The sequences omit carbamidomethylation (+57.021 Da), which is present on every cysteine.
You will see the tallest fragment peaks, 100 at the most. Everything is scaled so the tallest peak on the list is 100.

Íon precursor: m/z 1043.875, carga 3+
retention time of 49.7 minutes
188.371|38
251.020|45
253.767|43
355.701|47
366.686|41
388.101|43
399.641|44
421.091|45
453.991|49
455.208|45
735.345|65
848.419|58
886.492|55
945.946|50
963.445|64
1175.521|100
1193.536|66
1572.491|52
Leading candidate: (+26.02)-AGIDHTNIDETPIEDLEKILGVDNIVAAK
Probability correct: 30%
Lower-ranked matches: something unlisted - 70%
Observed mass: 3128.603 Da
Peak assignments:
455.21 PIED internal
848.42 b8+
886.49 y9+
963.45 b9+
1175.52 b11-H2O+
1193.54 b11+

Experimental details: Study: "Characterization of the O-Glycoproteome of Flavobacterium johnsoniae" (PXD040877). The sample was prepared from Flavobacterium johnsoniae UW101. Proteolytic enzyme: trypsin. Acquisition instrument: Orbitrap Fusion Lumos.